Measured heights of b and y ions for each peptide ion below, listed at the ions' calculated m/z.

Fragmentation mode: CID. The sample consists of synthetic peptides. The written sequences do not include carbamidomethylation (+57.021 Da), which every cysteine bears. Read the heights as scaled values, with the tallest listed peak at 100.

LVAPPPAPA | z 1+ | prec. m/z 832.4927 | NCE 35
355.198 ... 1.0% [y4]
452.250 ... 12.0% [y5]
549.303 ... 100.0% [y6]
620.340 ... 42.0% [y7]
646.392 ... 26.0% [b7]
743.445 ... 2.0% [b8]

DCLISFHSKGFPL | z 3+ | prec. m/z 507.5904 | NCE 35
229.155 ... 12.0% [y2]
276.065 ... 25.0% [b2]
376.223 ... 3.0% [y3]
389.149 ... 14.0% [b3]
393.219 ... 10.0% [y7^2+]
433.245 ... 2.0% [y4]
437.200 ... 1.0% [b7^2+]
466.753 ... 5.0% [y8^2+]
480.716 ... 3.0% [b8^2+]
510.269 ... 2.0% [y9^2+]
566.811 ... 58.0% [y10^2+]
589.265 ... 2.0% [b5]
623.353 ... 100.0% [y11^2+]
646.808 ... 6.0% [b11^2+]
648.372 ... 5.0% [y6]
695.335 ... 5.0% [b12^2+]
703.368 ... 4.0% [y12^2+]
785.430 ... 3.0% [y7]
1019.531 ... 2.0% [y9]

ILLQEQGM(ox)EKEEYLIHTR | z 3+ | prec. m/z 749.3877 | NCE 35
227.175 ... 4.0% [b2]
276.167 ... 2.0% [y2]
340.259 ... 3.0% [b3]
401.732 ... 2.0% [y6^2+]
413.226 ... 9.0% [y3]
466.253 ... 2.0% [y7^2+]
468.318 ... 2.0% [b4]
526.310 ... 13.0% [y4]
594.822 ... 4.0% [y9^2+]
597.361 ... 3.0% [b5]
639.394 ... 9.0% [y5]
658.332 ... 4.0% [b11^2+]
659.344 ... 3.0% [y10^2+]
722.853 ... 7.0% [b12^2+]
725.419 ... 4.0% [b6]
732.861 ... 5.0% [y11^2+]
761.372 ... 11.0% [y12^2+]
782.441 ... 2.0% [b7]
802.457 ... 9.0% [y6]
804.385 ... 8.0% [b13^2+]
825.401 ... 16.0% [y13^2+]
860.927 ... 8.0% [b14^2+]
889.923 ... 37.0% [y14^2+]
917.469 ... 3.0% [b15^2+]
929.476 ... 2.0% [b8]
931.500 ... 6.0% [y7]
953.952 ... 41.0% [y15^2+]
985.998 ... 6.0% [b16^2+]
1010.494 ... 100.0% [y16^2+]
1036.522 ... 1.0% [b17^2+]
1058.519 ... 4.0% [b9]
1060.542 ... 4.0% [y8]
1067.036 ... 4.0% [y17^2+]

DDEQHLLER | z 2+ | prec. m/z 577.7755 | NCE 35
175.119 ... 15.1% [y1]
231.061 ... 11.0% [b2]
265.668 ... 1.4% [y4^2+]
304.162 ... 24.7% [y2]
334.198 ... 9.6% [y5^2+]
360.104 ... 12.3% [b3]
369.656 ... 2.7% [b6^2+]
398.227 ... 6.8% [y6^2+]
417.246 ... 57.5% [y3]
426.198 ... 2.7% [b7^2+]
462.749 ... 32.9% [y7^2+]
488.162 ... 23.3% [b4]
490.720 ... 6.8% [b8^2+]
520.262 ... 57.5% [y8^2+]
530.330 ... 60.3% [y4]
625.221 ... 26.0% [b5]
667.389 ... 100.0% [y5]
738.305 ... 37.0% [b6]
795.447 ... 21.9% [y6]
851.389 ... 17.8% [b7]
924.490 ... 4.1% [y7]
980.432 ... 19.2% [b8]

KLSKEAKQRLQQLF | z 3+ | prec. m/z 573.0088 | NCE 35
166.086 ... 5.3% [y1]
242.186 ... 3.5% [b2]
279.170 ... 7.0% [y2]
329.218 ... 1.8% [b3]
393.248 ... 1.8% [b7^2+]
407.229 ... 3.5% [y3]
457.313 ... 5.3% [b4]
466.769 ... 1.8% [y7^2+]
530.817 ... 3.5% [y8^2+]
535.287 ... 7.0% [y4]
566.335 ... 7.0% [y9^2+]
586.356 ... 3.5% [b5]
591.870 ... 7.0% [b10^2+]
630.857 ... 3.5% [y10^2+]
648.372 ... 1.8% [y5]
655.899 ... 52.7% [b11^2+]
657.393 ... 10.5% [b6]
694.904 ... 7.0% [y11^2+]
719.928 ... 66.7% [b12^2+]
738.420 ... 57.9% [y12^2+]
776.470 ... 65.0% [b13^2+]
785.488 ... 14.0% [b7]
794.962 ... 100.0% [y13^2+]
804.473 ... 3.5% [y6]
932.531 ... 5.3% [y7]

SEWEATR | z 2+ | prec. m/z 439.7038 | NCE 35
175.119 ... 1.0% [y1]
217.082 ... 39.0% [b2]
276.167 ... 4.0% [y2]
331.666 ... 27.0% [y5^2+]
347.204 ... 10.0% [y3]
403.161 ... 9.0% [b3]
476.246 ... 18.0% [y4]
532.204 ... 5.0% [b4]
603.241 ... 2.0% [b5]
662.326 ... 100.0% [y5]
704.289 ... 1.0% [b6]

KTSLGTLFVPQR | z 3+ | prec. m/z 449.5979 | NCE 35
175.119 ... 2.0% [y1]
200.619 ... 15.0% [y3^2+]
230.150 ... 2.0% [b2]
250.153 ... 8.0% [y4^2+]
303.178 ... 2.0% [y2]
323.687 ... 13.0% [y5^2+]
351.213 ... 9.0% [b7^2+]
380.229 ... 4.0% [y6^2+]
400.230 ... 100.0% [y3]
424.747 ... 17.0% [b8^2+]
430.266 ... 4.0% [b4]
459.264 ... 2.0% [y8^2+]
474.282 ... 50.0% [b9^2+]
487.287 ... 3.0% [b5]
499.299 ... 16.0% [y4]
586.837 ... 1.0% [b11^2+]
588.335 ... 12.0% [b6]
609.846 ... 2.0% [y11^2+]
646.367 ... 23.0% [y5]
701.419 ... 12.0% [b7]
848.488 ... 9.0% [b8]
947.556 ... 5.0% [b9]

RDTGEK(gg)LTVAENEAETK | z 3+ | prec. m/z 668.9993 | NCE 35
248.160 ... 11.0% [y2]
272.135 ... 4.0% [b2]
373.183 ... 8.0% [b3]
377.203 ... 5.0% [y3]
401.196 ... 8.0% [b6^2+]
430.204 ... 5.0% [b4]
446.206 ... 1.0% [y8^2+]
448.240 ... 15.0% [y4]
457.738 ... 22.0% [b7^2+]
495.741 ... 4.0% [y9^2+]
508.262 ... 33.0% [b8^2+]
546.264 ... 4.0% [y10^2+]
557.796 ... 37.0% [b9^2+]
559.247 ... 42.0% [b5]
577.283 ... 8.0% [y5]
593.315 ... 36.0% [b10^2+]
602.806 ... 11.0% [y11^2+]
657.836 ... 19.0% [b11^2+]
691.326 ... 20.0% [y6]
714.857 ... 7.0% [b12^2+]
723.875 ... 3.0% [y12^2+]
779.379 ... 10.0% [b13^2+]
788.397 ... 2.0% [y13^2+]
801.385 ... 15.0% [b6]
814.897 ... 10.0% [b14^2+]
816.907 ... 2.0% [y14^2+]
820.368 ... 45.0% [y7]
867.431 ... 1.0% [y15^2+]
879.419 ... 25.0% [b15^2+]
891.405 ... 100.0% [y8]
914.469 ... 19.0% [b7]
929.943 ... 10.0% [b16^2+]
990.474 ... 40.0% [y9]
1015.517 ... 3.0% [b8]
1091.521 ... 30.0% [y10]
1114.585 ... 3.0% [b9]
1204.606 ... 3.0% [y11]

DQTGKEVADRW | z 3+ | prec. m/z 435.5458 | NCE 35
244.093 ... 11.0% [b2]
274.135 ... 7.0% [y4^2+]
323.669 ... 3.0% [y5^2+]
330.153 ... 1.0% [b6^2+]
345.140 ... 2.0% [b3]
361.198 ... 2.0% [y2]
379.688 ... 6.0% [b7^2+]
402.162 ... 1.0% [b4]
415.206 ... 7.0% [b8^2+]
452.238 ... 1.0% [y7^2+]
476.225 ... 12.0% [y3]
480.749 ... 17.0% [y8^2+]
530.257 ... 2.0% [b5]
531.272 ... 100.0% [y9^2+]
547.262 ... 34.0% [y4]
550.770 ... 2.0% [b10^2+]
646.331 ... 2.0% [y5]
659.299 ... 6.0% [b6]
758.368 ... 2.0% [b7]

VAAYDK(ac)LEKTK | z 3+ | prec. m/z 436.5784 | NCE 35
171.113 ... 7.0% [b2]
394.747 ... 1.0% [y6^2+]
452.261 ... 1.0% [y7^2+]
533.793 ... 8.0% [y8^2+]
569.311 ... 100.0% [y9^2+]
604.830 ... 42.0% [y10^2+]

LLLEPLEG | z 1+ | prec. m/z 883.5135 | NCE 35
318.166 ... 2.0% [y3]
340.259 ... 13.0% [b3]
415.219 ... 100.0% [y4]
469.302 ... 9.0% [b4]
544.261 ... 10.0% [y5]
566.355 ... 8.0% [b5]
657.345 ... 9.0% [y6]
679.439 ... 28.0% [b6]
770.429 ... 2.0% [y7]
808.482 ... 78.0% [b7]

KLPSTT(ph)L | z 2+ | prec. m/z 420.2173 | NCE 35
132.102 ... 7.0% [y1]
242.186 ... 58.0% [b2]
313.116 ... 8.0% [y2]
339.239 ... 9.0% [b3]
354.670 ... 6.0% [b6^2+]
414.164 ... 5.0% [y3]
426.271 ... 4.0% [b4]
501.196 ... 8.0% [y4]
527.319 ... 1.0% [b5]
598.248 ... 100.0% [y5]
708.333 ... 33.0% [b6]

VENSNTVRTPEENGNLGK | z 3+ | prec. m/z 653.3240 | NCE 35
229.118 ... 9.0% [b2]
343.161 ... 2.0% [b3]
430.193 ... 2.0% [b4]
450.730 ... 1.0% [b8^2+]
479.235 ... 7.0% [y9^2+]
488.283 ... 1.0% [y5]
501.254 ... 4.0% [b9^2+]
529.759 ... 2.0% [y10^2+]
544.236 ... 2.0% [b5]
602.326 ... 3.0% [y6]
607.810 ... 15.0% [y11^2+]
614.302 ... 3.0% [b11^2+]
645.284 ... 5.0% [b6]
707.868 ... 13.0% [y13^2+]
731.368 ... 2.0% [y7]
764.889 ... 14.0% [y14^2+]
808.405 ... 15.0% [y15^2+]
860.411 ... 2.0% [y8]
865.427 ... 100.0% [y16^2+]
877.919 ... 3.0% [b16^2+]
929.948 ... 13.0% [y17^2+]
957.464 ... 6.0% [y9]
1001.501 ... 2.0% [b9]
1058.511 ... 2.0% [y10]

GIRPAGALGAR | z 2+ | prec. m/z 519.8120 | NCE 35
171.113 ... 3.0% [b2]
175.119 ... 8.0% [y1]
244.153 ... 2.0% [y5^2+]
276.666 ... 2.0% [b6^2+]
303.178 ... 2.0% [y3]
327.214 ... 29.0% [b3]
356.709 ... 5.0% [y8^2+]
397.238 ... 4.0% [b9^2+]
416.262 ... 3.0% [y4]
432.756 ... 2.0% [b10^2+]
434.759 ... 4.0% [y9^2+]
487.299 ... 4.0% [y5]
491.301 ... 4.0% [y10^2+]
495.304 ... 2.0% [b5]
544.320 ... 6.0% [y6]
615.357 ... 4.0% [y7]
623.362 ... 7.0% [b7]
712.410 ... 100.0% [y8]
736.446 ... 14.0% [b8]
793.468 ... 8.0% [b9]
864.505 ... 20.0% [b10]